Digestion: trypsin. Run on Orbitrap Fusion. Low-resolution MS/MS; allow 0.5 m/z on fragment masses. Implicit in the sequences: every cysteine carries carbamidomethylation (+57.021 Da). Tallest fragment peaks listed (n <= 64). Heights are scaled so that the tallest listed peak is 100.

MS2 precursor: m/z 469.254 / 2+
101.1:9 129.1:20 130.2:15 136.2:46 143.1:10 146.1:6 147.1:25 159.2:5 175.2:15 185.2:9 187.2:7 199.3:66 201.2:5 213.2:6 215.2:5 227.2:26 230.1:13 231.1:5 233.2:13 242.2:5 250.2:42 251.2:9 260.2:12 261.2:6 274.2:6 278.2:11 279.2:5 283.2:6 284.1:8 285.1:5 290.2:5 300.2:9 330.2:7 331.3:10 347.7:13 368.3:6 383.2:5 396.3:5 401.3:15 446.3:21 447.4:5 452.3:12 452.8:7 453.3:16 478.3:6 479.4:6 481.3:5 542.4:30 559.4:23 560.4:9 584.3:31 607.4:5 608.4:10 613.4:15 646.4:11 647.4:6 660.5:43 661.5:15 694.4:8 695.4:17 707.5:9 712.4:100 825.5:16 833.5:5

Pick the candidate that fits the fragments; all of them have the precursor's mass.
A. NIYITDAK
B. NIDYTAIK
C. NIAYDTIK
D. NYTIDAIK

D fits best. Matched ions (b and y): 2 for A, 4 for B, 2 for C and 9 for D.

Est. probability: 99%
Assignments: Imm-Y = 136.2 | y6 = 660.5 | a2 = 250.2 | y5-17 = 542.4 | y1 = 147.1 | y5 = 559.4 | y4 = 446.3 | y1-18 = 129.1 | y6 13C = 661.5 | y2 = 260.2 | b2 = 278.2 | y3 = 331.3 | y5 13C = 560.4 | y2-18 = 242.2 | b5 = 607.4 | y4 13C = 447.4